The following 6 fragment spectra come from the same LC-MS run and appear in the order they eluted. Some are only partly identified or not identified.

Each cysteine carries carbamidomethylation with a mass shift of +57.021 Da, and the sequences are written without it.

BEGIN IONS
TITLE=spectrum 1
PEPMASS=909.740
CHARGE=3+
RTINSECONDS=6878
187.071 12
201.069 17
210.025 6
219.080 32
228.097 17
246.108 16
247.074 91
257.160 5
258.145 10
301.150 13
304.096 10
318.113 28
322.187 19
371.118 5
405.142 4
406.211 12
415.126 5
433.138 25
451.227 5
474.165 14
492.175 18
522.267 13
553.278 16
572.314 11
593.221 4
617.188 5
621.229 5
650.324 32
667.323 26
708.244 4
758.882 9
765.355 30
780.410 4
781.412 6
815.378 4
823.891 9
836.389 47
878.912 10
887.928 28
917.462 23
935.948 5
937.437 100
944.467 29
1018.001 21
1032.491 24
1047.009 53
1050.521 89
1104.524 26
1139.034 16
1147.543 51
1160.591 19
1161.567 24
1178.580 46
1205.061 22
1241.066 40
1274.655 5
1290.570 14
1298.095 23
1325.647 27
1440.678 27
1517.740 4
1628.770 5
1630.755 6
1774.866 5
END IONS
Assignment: MDADSDGFIEENELKDHINFMQK selected as M+1
Match confidence: very strong, 99%
Competing matches: -
Share of listed intensity explained: 44%
Taxon: Caenorhabditis elegans
Assigned peaks: 187.071 (int. DA) | 219.080 (a2) | 247.074 (b2) | 257.160 (y2-H2O) | 258.145 (y2-NH3) | 318.113 (b3) | 405.142 (a4) | 406.211 (y3) | 415.126 (b4-H2O) | 433.138 (b4) | 553.278 (y4) | 617.188 (b6-H2O) | 667.323 (y5) | 758.882 (y12^2+) | 780.410 (y6) | 781.412 (y6 isotope) | 878.912 (y14-H2O^2+) | 887.928 (y14^2+) | 917.462 (y7) | 935.948 (y15-NH3^2+) | 944.467 (y15^2+) | 1018.001 (y16^2+) | 1032.491 (y8) | 1139.034 (y19-NH3^2+) | 1147.543 (y19^2+) | 1160.591 (y9) | 1205.061 (y20^2+) | 1290.570 (b22^2+) | 1298.095 (y22^2+) | 1628.770 (y13-NH3) | 1774.866 (y14)

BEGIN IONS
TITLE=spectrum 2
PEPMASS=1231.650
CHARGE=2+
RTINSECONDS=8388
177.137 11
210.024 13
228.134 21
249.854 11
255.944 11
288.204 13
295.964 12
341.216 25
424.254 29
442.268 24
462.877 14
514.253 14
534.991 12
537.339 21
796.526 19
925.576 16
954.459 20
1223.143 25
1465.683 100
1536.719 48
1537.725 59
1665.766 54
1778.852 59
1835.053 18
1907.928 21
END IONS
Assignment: NLITLKLEAPQQMYWNTELR selected as M+1
Match confidence: strong, 90%
Competing matches: -
Share of listed intensity explained: 73%
Assigned peaks: 228.134 (b2) | 288.204 (y2) | 341.216 (b3) | 424.254 (b4-H2O) | 442.268 (b4) | 537.339 (b5-H2O) | 796.526 (b7) | 925.576 (b8) | 1465.683 (y11) | 1536.719 (y12) | 1537.725 (y12 isotope) | 1665.766 (y13) | 1778.852 (y14)

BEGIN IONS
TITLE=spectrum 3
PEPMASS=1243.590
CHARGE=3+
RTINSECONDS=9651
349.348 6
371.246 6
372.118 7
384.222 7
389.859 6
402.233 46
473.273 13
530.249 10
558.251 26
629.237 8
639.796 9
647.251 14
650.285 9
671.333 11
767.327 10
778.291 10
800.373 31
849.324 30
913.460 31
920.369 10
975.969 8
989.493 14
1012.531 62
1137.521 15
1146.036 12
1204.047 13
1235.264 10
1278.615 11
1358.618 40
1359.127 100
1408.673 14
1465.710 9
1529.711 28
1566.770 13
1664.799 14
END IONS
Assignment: no confident match

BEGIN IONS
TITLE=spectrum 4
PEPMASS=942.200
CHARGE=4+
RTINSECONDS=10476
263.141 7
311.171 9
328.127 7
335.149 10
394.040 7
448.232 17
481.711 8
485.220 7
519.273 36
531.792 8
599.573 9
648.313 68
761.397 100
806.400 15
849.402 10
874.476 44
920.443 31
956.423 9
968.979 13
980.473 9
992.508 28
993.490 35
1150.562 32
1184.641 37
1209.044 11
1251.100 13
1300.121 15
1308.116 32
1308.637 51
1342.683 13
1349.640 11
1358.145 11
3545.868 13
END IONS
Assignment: YVSADEALAMVNSDSDIYVGNHASAPNVLLEALCR selected as M+1
Match confidence: weak, 55%
Competing matches: YVSADEALAMVN(+0.98)SDSDIYVGNHASAPNVLLEALCR - very weak, 30%
The extra dalton could be deamidation or an isotope peak.
Taxon: Caenorhabditis elegans
Assigned peaks, assuming the first: 263.141 (b2) | 311.171 (int. PNV) | 335.149 (y2) | 448.232 (y3) | 519.273 (y4) | 648.313 (y5) | 761.397 (y6) | 849.402 (b8) | 874.476 (y7) | 920.443 (b9) | 992.508 (y18^2+) | 1150.562 (b11) | 1184.641 (y10) | 1251.100 (y23^2+) | 1308.116 (y24^2+)

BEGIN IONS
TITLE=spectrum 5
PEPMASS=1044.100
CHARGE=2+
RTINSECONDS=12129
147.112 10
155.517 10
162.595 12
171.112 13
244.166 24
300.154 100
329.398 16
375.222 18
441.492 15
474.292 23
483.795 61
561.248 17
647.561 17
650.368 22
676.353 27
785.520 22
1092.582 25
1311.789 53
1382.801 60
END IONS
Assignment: LGEIAGYAGQLIDVLVVVEK selected as M+1
Match confidence: strong, 90%
Competing matches: -
Share of listed intensity explained: 40%
Taxon: Caenorhabditis elegans
Assigned peaks: 147.112 (y1) | 171.112 (b2) | 300.154 (b3) | 375.222 (y3) | 474.292 (y4) | 1311.789 (y12)

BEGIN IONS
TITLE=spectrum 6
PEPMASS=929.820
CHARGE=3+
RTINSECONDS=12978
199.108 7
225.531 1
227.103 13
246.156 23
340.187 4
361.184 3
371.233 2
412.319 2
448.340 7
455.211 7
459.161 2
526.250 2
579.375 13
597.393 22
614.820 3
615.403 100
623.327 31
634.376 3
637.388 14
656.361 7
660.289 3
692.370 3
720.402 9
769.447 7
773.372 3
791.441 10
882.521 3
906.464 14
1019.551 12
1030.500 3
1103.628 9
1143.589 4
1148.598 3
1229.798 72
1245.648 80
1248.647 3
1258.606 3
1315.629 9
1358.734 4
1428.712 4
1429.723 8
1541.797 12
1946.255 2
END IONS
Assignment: SDIQSEIKELDGIIPELDAFIVDAR selected as M+1
Match confidence: very strong, 99%
Competing matches: -
Share of listed intensity explained: 50%
Taxon: Caenorhabditis elegans
Assigned peaks: 199.108 (int. PE-CO) | 227.103 (int. PE) | 246.156 (y2) | 340.187 (int. IPE) | 361.184 (y3) | 455.211 (int. PELD) | 526.250 (int. PELDA) | 614.820 (y11-NH3^2+) | 623.327 (y11^2+) | 660.289 (b6) | 720.402 (y6) | 773.372 (b7) | 791.441 (y7) | 906.464 (y8) | 1019.551 (y9) | 1030.500 (b9) | 1143.589 (b10) | 1148.598 (y10) | 1245.648 (y11) | 1258.606 (b11) | 1315.629 (b12) | 1358.734 (y12) | 1428.712 (b13) | 1429.723 (b13 isotope) | 1541.797 (b14)

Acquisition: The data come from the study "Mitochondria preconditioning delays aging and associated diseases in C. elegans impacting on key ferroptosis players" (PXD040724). Taxonomy: Caenorhabditis elegans. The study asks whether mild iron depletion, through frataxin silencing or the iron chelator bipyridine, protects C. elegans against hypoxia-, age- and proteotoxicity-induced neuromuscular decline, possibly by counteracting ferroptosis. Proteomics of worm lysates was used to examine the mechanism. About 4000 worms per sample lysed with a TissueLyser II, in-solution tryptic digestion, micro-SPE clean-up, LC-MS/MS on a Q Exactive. Conditions of this sample: material: whole worms; extract: tryptic digest of worm lysate. The digestion used trypsin. Instrument for these spectra: Q Exactive.